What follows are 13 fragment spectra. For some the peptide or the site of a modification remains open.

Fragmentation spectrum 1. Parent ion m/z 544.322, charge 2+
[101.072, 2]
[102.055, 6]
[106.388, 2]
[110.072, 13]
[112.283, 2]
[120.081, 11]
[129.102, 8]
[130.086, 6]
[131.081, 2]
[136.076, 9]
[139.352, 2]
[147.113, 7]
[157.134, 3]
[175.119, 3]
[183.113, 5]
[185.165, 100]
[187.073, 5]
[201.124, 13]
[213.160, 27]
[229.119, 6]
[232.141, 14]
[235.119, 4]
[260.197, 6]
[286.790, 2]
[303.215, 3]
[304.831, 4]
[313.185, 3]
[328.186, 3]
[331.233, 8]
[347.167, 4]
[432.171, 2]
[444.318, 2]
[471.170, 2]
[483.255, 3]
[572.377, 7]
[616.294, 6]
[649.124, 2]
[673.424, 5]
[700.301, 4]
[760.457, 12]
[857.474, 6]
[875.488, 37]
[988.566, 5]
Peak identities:
- 147.11: y1 +K
- 260.20: y2 +L
- 331.23: y3 +A
- 444.32: y4 +L
- 572.38: y6 +GA
- 673.42: y7 +T
- 760.46: y8 +S
- 875.49: y9 +N(deam)
- 988.57: y10 +L
- 213.16: b2 +VL
- 328.19: b3 +N(deam)
- 129.10: y1-H2O
- 130.09: y1-NH3
- 857.47: y9-H2O
- 185.17: a2
- 201.12: int LN(deam)-CO
- 229.12: int LN(deam)
- 313.19: int GALA
Putative peptide: VLN(deam)STGALALK, very strong
Theoretical neutral mass: 1086.6285 Da; Bonds covered: 9 of 10; Source protein: Dihydrolipoyl dehydrogenase (pdhD, P21880); Protein positions: 163-173; Precursor neutral mass: 1086.629 Da

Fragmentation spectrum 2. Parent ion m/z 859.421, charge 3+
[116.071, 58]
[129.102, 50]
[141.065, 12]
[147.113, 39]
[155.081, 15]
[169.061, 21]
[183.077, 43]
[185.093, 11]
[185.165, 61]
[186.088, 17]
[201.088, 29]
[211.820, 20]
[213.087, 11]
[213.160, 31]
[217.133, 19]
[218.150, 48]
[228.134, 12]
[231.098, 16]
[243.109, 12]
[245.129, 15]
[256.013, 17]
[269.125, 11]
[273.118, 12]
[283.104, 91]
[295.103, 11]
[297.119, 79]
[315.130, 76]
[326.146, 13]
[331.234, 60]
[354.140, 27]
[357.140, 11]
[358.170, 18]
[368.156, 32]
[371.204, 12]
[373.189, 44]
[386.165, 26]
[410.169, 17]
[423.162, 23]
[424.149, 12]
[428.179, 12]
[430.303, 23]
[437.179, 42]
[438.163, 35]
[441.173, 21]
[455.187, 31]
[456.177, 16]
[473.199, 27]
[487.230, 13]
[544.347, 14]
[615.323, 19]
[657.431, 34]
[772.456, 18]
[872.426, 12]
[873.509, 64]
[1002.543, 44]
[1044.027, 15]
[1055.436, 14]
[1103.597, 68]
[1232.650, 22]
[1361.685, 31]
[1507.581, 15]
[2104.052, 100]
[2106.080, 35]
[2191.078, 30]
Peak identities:
- 147.11: y1 +K
- 218.15: y2 +A
- 331.23: y3 +L
- 430.30: y4 +V
- 544.35: y5 +N
- 657.43: y6 +L
- 772.46: y7 +D
- 873.51: y8 +T
- 1002.54: y9 +E
- 1103.60: y10 +T
- 1232.65: y11 +E
- 1361.69: y12 +E
- 2104.05: y18
- 2191.08: y19 +S
- 201.09: b2 +E(me)G
- 315.13: b3 +N
- 386.17: b4 +A
- 473.20: b5 +S
- 129.10: y1-H2O
- 1044.03: y18-NH3^2
- 183.08: b2-H2O
- 297.12: b3-H2O
- 368.16: b4-H2O
- 455.19: b5-H2O
- 456.18: b5-NH3
- 116.07: a1
- 358.17: a4
- 185.09: int SP
- 185.17: int VL-CO
- 186.09: int NA
- 213.09: int ET-H2O
- 213.16: int VL
- 217.13: int PF-CO
- 228.13: int LN
- 231.10: int ET
- 243.11: int QN
- 245.13: int PF
- 273.12: int NAS
- 371.20: int QNK
- 373.19: int PFQ
- 487.23: int PFQN
- 615.32: int PFQNK
Putative peptide: E(me)GNASPFQNKQEETETDLNVLAK, strong
Theoretical neutral mass: 2575.2402 Da; Bonds covered: 16 of 22; Source protein: Uncharacterized protein YjoA (yjoA, O34334); Protein positions: 61-83; Precursor neutral mass: 2575.241 Da

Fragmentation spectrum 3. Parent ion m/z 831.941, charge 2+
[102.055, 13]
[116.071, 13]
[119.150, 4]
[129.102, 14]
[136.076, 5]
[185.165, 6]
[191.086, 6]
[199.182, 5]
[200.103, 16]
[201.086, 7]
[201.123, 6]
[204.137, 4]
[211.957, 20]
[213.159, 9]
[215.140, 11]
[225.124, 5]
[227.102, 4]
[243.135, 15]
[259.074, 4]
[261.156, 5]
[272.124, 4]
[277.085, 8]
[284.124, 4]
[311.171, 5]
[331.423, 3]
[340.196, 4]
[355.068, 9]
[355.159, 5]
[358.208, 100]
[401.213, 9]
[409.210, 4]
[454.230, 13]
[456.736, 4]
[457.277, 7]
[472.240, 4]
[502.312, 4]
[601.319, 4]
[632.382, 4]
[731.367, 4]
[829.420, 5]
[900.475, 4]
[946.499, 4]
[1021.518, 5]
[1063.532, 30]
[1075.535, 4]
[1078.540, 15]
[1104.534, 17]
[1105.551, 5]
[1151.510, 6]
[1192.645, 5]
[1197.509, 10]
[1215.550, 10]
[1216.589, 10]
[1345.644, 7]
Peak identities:
- 261.16: y3 +GGK
- 358.21: y4 +P
- 457.28: y5 +V
- 272.12: b3 +AGE(me)
- 472.24: b5 +TV
- 1105.55: b11
- 129.10: y1-H2O
- 340.20: y4-H2O
- 355.16: b4-H2O
- 454.23: b5-H2O
- 311.17: int VPGG
Putative peptide: AGE(me)TVLGTSFQTVPGGK, strong
Theoretical neutral mass: 1661.8625 Da; Bonds covered: 6 of 16; Source protein: Ribokinase (rbsK, P36945); Protein positions: 24-40; Precursor neutral mass: 1661.867 Da

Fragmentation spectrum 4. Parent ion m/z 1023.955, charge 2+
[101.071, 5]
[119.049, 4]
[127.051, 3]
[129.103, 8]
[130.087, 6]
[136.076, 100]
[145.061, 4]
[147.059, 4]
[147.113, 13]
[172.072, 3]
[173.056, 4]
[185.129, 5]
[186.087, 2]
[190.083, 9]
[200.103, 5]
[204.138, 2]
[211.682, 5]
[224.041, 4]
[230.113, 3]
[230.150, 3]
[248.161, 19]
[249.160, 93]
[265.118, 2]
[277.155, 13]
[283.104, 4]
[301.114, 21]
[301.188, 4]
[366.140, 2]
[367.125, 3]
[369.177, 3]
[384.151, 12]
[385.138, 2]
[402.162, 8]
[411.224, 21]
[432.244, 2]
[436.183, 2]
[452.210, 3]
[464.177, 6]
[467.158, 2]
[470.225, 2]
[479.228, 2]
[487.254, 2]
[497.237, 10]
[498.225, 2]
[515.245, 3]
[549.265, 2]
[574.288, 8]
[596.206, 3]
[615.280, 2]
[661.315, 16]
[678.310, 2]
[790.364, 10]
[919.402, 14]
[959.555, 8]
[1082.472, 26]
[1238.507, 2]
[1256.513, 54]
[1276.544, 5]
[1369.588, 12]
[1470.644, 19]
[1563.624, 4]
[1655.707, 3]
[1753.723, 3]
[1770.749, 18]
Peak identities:
- 147.11: y1 +K
- 248.16: y2 +T
- 411.22: y3 +Y
- 574.29: y4 +Y
- 661.32: y5 +S
- 790.36: y6 +E
- 919.40: y7 +E
- 1082.47: y8 +Y
- 1256.51: y9 +C[+71.0371]
- 1369.59: y10 +L
- 1470.64: y11 +T
- 1655.71: y13 +GQ
- 1770.75: y14 +N[+0.9840]
- 277.16: b2 +YI
- 678.31: b6
- 129.10: y1-H2O
- 130.09: y1-NH3
- 230.15: y2-H2O
- 1238.51: y9-H2O
- 1753.72: y14-NH3
- 249.16: a2
- 145.06: int N[+0.9840]G-CO
- 173.06: int N[+0.9840]G
- 186.09: int GQ
- 230.11: int QT
- 265.12: int YT
- 301.11: int N[+0.9840]GQ
- 402.16: int N[+0.9840]GQT
- 467.16: int C[+71.0371]YE
- 101.07: imm Q
- 136.08: imm Y
Putative peptide: YIN[+0.9840]GQTLC[+71.0371]YEESYYTK, strong
Source protein: Uncharacterized HTH-type transcriptional regulator YydK (yydK, Q45591); Protein positions: 128-143; Precursor neutral mass: 2045.895 Da

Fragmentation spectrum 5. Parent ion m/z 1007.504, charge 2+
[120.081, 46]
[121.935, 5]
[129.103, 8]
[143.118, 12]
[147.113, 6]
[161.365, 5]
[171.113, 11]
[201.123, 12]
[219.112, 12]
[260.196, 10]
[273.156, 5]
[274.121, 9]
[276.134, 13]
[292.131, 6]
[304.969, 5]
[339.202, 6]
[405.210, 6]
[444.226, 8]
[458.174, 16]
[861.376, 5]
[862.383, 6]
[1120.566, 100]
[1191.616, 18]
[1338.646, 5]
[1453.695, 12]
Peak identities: no assignments
Putative peptide: unassigned
Precursor neutral mass: 2012.993 Da

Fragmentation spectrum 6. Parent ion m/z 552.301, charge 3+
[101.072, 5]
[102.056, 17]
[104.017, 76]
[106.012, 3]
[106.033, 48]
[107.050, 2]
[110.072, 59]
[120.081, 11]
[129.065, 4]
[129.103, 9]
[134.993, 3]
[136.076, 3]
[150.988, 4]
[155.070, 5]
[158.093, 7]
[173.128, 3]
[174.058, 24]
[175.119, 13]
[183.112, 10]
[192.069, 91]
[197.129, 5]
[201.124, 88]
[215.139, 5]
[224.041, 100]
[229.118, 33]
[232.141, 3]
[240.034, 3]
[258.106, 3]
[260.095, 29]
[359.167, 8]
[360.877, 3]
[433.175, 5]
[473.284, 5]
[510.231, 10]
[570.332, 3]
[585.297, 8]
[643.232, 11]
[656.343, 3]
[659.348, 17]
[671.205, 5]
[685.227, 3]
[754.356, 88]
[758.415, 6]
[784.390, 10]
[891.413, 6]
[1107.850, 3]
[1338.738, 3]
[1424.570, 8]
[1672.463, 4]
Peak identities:
- 175.12: y1 +R
- 473.28: y4 +NIA
- 659.35: y6 +AD
- 758.42: y7 +V
- 585.30: b5
- 656.34: b6 +A
- 784.39: b7 +Q
- 158.09: y1-NH3
- 101.07: imm Q
Putative peptide: R(me)ADLDAQLVADNIAR, very weak; else RADLD(me)AQLVADNIAR, very weak; else RAD(me)LDAQLVADNIAR, very weak
The peaks do not settle the modification site.
Precursor neutral mass: 1653.881 Da

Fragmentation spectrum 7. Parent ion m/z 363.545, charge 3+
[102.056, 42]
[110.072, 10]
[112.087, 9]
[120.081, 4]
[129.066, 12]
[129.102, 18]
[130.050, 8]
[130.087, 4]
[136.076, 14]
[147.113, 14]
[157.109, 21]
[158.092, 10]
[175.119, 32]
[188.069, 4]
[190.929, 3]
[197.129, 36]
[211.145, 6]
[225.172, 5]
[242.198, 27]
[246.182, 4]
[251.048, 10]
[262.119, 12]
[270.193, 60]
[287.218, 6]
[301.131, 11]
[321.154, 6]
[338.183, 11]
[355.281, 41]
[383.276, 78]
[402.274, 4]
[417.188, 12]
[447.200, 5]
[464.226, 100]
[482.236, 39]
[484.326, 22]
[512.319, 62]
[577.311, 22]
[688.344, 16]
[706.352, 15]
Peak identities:
- 175.12: y1 +R
- 338.18: y2 +Y
- 464.23: y4 +GS(-h2o)
- 577.31: y5 +I
- 706.35: y6 +E
- 270.19: b2 +RL
- 383.28: b3 +I
- 512.32: b4 +E
- 157.11: y1-H2O
- 158.09: y1-NH3
- 321.15: y2-NH3
- 447.20: y4-NH3
- 688.34: y6-H2O
- 242.20: a2
- 355.28: a3
- 484.33: a4
- 102.06: imm E
- 112.09: imm R-NH3
- 136.08: imm Y
Putative peptide: RLIEIGS(-h2o)YR, strong
Theoretical neutral mass: 1087.6138 Da; Bonds covered: 6 of 8; Source protein: Small ribosomal subunit protein uS13 (rpsM, P20282); Protein positions: 79-87; Precursor neutral mass: 1087.613 Da

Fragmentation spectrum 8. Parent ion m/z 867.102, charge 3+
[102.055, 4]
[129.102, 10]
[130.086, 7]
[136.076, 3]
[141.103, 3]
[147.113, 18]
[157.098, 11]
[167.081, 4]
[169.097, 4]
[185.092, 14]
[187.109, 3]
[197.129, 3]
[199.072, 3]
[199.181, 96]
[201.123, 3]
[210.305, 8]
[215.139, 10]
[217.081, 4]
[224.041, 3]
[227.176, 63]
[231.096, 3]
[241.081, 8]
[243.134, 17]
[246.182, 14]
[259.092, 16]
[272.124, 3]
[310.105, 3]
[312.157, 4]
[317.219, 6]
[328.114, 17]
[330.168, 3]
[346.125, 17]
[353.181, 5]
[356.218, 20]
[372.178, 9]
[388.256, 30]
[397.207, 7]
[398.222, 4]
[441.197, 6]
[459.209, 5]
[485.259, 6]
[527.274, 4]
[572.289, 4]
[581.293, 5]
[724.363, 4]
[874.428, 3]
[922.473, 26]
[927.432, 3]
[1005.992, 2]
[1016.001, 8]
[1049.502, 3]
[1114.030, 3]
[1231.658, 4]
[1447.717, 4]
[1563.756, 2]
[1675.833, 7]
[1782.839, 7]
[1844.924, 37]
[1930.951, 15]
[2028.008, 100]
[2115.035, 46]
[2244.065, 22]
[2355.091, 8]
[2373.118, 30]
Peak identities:
- 147.11: y1 +K
- 246.18: y2 +V
- 317.22: y3 +A
- 388.26: y4 +A
- 1231.66: y11
- 1447.72: y13 +SE
- 724.36: y13^2
- 1675.83: y15 +LD
- 922.47: y17^2 +PA
- 1930.95: y18 +S
- 2028.01: y19 +P
- 2115.04: y20 +S
- 2244.07: y21 +E
- 2373.12: y22 +E
- 227.18: b2 +LL
- 356.22: b3 +E
- 485.26: b4 +E
- 572.29: b5 +S
- 129.10: y1-H2O
- 130.09: y1-NH3
- 1005.99: y19-NH3^2
- 1049.50: y20-NH3^2
- 1114.03: y21-NH3^2
- 2355.09: y22-H2O
- 199.18: a2
- 141.10: int PA-CO
- 157.10: int SP-CO
- 167.08: int SP-H2O
- 169.10: int PA
- 185.09: int SP
- 199.07: int ES-H2O
- 215.14: int LE-CO
- 217.08: int ES
- 231.10: int EE-CO
- 241.08: int EE-H2O
- 243.13: int LE
- 259.09: int EE
- 272.12: int E(me)Q
- 312.16: int SEI-H2O
- 328.11: int EES-H2O
- 330.17: int SEI
- 346.13: int EES
- 353.18: int PSPA
- 372.18: int LEE
- 397.21: int PALD
- 459.21: int LEES
- 581.29: int PSPALD
- 102.06: imm E
Putative peptide: LLEESPSPALDSEIRE(me)QMGDAAVK, very weak; else LLEESPSPALDSEIR(me)EQMGDAAVK, very weak; else LLEESPSPALDSEIREQMGD(me)AAVK, very weak; else LLEESPSPALDSE(me)IREQMGDAAVK, very weak
The peaks do not settle the modification site.
Source protein: Biotin carboxylase 1 (accC1, P49787); Protein positions: 238-261; Precursor neutral mass: 2598.284 Da

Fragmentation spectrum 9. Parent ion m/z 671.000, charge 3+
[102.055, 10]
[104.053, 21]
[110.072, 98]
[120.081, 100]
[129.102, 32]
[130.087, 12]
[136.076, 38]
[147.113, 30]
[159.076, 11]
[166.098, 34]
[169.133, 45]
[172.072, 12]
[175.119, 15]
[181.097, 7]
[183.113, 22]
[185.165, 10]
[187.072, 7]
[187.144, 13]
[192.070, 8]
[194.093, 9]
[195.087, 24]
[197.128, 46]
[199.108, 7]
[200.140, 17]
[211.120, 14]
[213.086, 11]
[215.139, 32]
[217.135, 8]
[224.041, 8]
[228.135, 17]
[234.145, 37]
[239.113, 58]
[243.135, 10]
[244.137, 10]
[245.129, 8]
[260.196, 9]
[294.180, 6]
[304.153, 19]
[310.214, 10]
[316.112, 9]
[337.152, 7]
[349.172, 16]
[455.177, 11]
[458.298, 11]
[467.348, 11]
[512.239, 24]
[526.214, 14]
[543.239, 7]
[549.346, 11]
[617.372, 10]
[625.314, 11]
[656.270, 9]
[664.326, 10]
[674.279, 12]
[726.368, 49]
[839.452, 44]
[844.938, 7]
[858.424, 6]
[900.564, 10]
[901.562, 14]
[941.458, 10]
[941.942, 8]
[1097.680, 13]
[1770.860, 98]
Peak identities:
- 147.11: y1 +K
- 234.15: y2 +S
- 349.17: y3 +D
- 512.24: y4 +Y
- 625.31: y5 +L
- 726.37: y6 +T
- 839.45: y7 +L
- 941.46: y17^2
- 228.14: b2 +QV
- 543.24: b5 +EDA
- 674.28: b6 +M
- 129.10: y1-H2O
- 130.09: y1-NH3
- 455.18: b4-NH3
- 526.21: b5-NH3
- 656.27: b6-H2O
- 200.14: a2
- 316.11: int EDA
- 102.06: imm E
- 104.05: imm M
- 136.08: imm Y
Putative peptide: QVEDAMLNGNVLTLYDSK with an M+1 precursor, strong
Theoretical neutral mass: 2008.9776 Da; Bonds covered: 11 of 17; Source protein: SPbeta prophage-derived uncharacterized protein YopR (yopR, O34558); Protein positions: 152-169; Precursor neutral mass: 2009.978 Da (M+1 peak)

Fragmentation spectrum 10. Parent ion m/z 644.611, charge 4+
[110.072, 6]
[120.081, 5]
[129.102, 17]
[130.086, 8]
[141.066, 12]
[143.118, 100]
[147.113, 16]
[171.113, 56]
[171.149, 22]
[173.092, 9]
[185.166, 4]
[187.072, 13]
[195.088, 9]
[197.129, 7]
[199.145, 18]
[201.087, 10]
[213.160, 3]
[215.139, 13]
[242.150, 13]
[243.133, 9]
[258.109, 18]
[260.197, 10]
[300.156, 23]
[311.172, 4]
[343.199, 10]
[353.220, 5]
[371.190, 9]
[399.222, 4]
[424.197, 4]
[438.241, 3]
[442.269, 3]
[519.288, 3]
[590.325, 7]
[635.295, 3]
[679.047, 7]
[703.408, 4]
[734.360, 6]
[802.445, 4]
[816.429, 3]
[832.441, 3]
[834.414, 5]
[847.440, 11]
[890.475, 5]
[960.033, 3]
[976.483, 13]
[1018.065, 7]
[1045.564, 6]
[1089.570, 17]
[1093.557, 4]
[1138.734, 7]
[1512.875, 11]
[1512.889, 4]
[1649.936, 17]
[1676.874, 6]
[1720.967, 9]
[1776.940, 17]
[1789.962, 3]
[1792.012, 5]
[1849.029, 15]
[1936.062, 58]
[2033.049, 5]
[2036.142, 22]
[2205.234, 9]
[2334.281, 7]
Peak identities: no assignments
Putative peptide: no confident match
Precursor neutral mass: 2574.415 Da

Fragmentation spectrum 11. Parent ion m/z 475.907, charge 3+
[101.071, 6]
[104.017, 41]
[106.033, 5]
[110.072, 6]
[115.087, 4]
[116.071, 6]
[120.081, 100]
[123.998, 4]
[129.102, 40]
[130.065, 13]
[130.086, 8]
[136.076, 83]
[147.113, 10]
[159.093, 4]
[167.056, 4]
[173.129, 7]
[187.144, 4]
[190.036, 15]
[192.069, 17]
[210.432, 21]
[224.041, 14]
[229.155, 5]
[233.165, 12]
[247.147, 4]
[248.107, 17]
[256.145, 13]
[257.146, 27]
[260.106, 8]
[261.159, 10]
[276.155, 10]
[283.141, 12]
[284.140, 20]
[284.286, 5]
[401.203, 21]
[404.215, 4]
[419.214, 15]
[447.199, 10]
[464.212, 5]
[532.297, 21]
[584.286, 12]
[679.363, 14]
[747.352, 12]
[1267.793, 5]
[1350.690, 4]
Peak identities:
- 147.11: y1 +K
- 276.16: y2 +E
- 419.21: y3 +E(me)
- 532.30: y4 +L
- 679.36: y5 +F
- 584.29: b5
- 747.35: b6 +Y
- 129.10: y1-H2O
- 130.09: y1-NH3
- 401.20: y3-H2O
- 283.14: b3-H2O
- 233.17: int FL-CO
- 256.15: int PW-CO
- 261.16: int FL
- 284.14: int PW
- 404.22: int FLE(me)
- 447.20: int PWY
- 120.08: imm F
- 136.08: imm Y
- 159.09: imm W
Putative peptide: DGKPWYFLE(me)EK, strong
Theoretical neutral mass: 1424.6976 Da; Bonds covered: 6 of 10; Source protein: Succinate dehydrogenase flavoprotein subunit (sdhA, P08065); Protein positions: 265-275; Precursor neutral mass: 1424.699 Da

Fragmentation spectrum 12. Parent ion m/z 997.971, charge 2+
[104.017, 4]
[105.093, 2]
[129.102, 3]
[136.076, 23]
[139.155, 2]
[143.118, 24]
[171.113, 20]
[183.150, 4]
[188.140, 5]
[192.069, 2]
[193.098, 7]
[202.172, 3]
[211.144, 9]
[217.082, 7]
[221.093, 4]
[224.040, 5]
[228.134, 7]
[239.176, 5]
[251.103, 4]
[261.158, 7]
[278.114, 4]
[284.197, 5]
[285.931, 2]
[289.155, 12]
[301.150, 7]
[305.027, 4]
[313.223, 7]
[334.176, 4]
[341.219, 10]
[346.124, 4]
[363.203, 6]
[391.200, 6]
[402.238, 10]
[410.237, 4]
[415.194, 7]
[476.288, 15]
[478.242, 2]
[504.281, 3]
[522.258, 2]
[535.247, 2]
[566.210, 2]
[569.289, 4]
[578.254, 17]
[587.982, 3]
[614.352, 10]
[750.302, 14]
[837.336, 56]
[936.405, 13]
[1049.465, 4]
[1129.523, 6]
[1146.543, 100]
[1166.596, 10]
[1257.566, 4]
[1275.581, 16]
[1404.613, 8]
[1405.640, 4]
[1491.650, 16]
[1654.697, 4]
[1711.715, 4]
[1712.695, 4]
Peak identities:
- 301.15: y3 +GN(-nh3)K
- 415.19: y4 +N
- 578.25: y5 +Y
- 750.30: y7 +GD
- 837.34: y8 +S
- 936.41: y9 +V
- 1146.54: y11 +PL
- 1275.58: y12 +E
- 1404.61: y13 +E
- 1491.65: y14 +S
- 1654.70: y15 +Y
- 171.11: b2 +GI
- 284.20: b3 +L
- 341.22: b4 +G
- 504.28: b5 +Y
- 129.10: y1-H2O
- 1129.52: y11-NH3
- 1257.57: y12-H2O
- 143.12: a2
- 313.22: a4
- 476.29: a5
- 183.15: int PL-CO
- 193.10: int GY-CO
- 211.14: int PL
- 217.08: int SE
- 221.09: int GY
- 251.10: int YS
- 278.11: int YN
- 334.18: int LGY
- 346.12: int SEE
- 569.29: int PLVSGD
- 136.08: imm Y
Putative peptide: GILGYSEEPLVSGDYNGN(-nh3)K, weak; else GILGYSEEPLVSGDYN(-nh3)GNK, very weak
The peaks do not settle the modification site.
Precursor neutral mass: 1993.927 Da

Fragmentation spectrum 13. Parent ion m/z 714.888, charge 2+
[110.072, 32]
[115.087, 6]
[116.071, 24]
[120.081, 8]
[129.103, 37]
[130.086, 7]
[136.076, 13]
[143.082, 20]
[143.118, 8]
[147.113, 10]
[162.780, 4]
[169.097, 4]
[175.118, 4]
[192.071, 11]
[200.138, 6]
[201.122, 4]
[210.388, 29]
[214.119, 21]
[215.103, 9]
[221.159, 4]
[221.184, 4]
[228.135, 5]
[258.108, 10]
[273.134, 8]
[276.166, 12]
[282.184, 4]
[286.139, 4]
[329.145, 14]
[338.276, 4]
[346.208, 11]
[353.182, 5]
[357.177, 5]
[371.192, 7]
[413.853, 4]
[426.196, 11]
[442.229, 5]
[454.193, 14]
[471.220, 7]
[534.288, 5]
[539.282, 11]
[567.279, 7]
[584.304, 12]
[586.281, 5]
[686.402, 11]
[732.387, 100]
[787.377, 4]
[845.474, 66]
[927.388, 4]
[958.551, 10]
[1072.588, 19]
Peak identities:
- 147.11: y1 +K
- 346.21: y4 +GAA
- 534.29: y6 +ST
- 732.39: y8 +PT
- 845.47: y9 +I
- 958.55: y10 +I
- 143.08: b2 +AA
- 214.12: b3 +A
- 357.18: b4 +E(me)
- 471.22: b5 +N
- 584.30: b6 +I
- 129.10: y1-H2O
- 130.09: y1-NH3
- 200.14: y2-H2O
- 201.12: y2-NH3
- 454.19: b5-NH3
- 567.28: b6-NH3
- 115.09: a2
- 215.10: int AE(me)
- 228.14: int NI
- 258.11: int E(me)N
- 286.14: int AAE(me)
- 329.15: int AE(me)N
- 353.18: int E(me)NI-H2O
- 371.19: int E(me)NI
- 442.23: int AE(me)NI
Putative peptide: AAAE(me)NIIPTSTGAAK, strong
Theoretical neutral mass: 1427.7620 Da; Bonds covered: 9 of 14; Source protein: Glyceraldehyde-3-phosphate dehydrogenase 1 (gapA, P09124); Protein positions: 200-214; Precursor neutral mass: 1427.761 Da

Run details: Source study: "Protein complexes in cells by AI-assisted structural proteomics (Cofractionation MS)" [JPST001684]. Species: Bacillus subtilis subsp. subtilis str. 168. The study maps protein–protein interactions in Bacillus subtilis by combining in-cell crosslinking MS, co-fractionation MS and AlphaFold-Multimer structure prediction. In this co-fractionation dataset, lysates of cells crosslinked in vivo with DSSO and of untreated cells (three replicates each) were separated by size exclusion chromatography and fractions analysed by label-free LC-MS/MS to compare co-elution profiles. The protease used was trypsin. Spectra from Q Exactive.